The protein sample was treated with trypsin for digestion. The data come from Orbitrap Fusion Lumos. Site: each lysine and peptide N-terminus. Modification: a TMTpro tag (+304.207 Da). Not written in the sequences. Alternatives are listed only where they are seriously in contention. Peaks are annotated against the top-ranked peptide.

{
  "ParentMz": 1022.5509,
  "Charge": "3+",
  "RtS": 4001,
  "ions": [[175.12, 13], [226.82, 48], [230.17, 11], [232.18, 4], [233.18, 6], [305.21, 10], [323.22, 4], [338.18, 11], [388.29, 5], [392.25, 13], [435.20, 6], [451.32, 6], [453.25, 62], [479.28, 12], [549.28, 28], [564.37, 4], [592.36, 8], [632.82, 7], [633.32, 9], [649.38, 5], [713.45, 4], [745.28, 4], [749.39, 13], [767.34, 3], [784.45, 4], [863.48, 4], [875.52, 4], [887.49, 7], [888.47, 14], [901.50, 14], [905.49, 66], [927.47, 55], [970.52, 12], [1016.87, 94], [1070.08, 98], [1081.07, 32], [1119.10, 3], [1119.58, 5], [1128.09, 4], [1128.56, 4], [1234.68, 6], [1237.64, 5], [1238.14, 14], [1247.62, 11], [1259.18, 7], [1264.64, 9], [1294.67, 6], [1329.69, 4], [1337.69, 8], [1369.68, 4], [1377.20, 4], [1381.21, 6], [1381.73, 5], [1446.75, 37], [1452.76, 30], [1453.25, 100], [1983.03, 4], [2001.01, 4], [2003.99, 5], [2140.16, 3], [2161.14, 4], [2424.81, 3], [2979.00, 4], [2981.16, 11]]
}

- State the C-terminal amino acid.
  The residue is arginine (R).

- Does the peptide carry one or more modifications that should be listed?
  Yes, the peptide is modified: deamidation on N6.

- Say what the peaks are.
  175.12 y1, 338.18 y2, 549.28 y4, 905.49 y7, 453.25 y7^2+, 1264.64 y10, 632.82 y10^2+, 1070.08 y16^2+, 1237.64 y19^2+, 1337.69 y21^2+, 392.25 b1, 479.28 b2, 592.36 b3, 649.38 b4, 927.47 b6, 1369.68 b11, 901.50 b12^2+, 2161.14 b15, 1081.07 b15^2+, 1259.18 b18^2+, 435.20 y3-NH3, 887.49 y7-H2O, 888.47 y7-NH3, 1247.62 y10-NH3, 564.37 a3, 1016.87 precursor-NH3^3+, 305.21 whole tag, 633.32 y10^2+ 13C, 1238.14 y19^2+ 13C

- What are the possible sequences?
  #1 SSLGYN[Deamidated]GGSLQKPFDSIRPNYR - 99%

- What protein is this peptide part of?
  Uncharacterized protein (Bd2005, Q6MLK3), residues 72 to 93.

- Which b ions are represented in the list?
  b1, b2, b3, b4, b6, b11, b12, b15 and b18.

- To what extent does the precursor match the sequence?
  We calculate m/z 1022.5482, so the error is +2.7 ppm.

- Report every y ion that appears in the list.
  y1, y2, y4, y7, y10, y16, y19 and y21.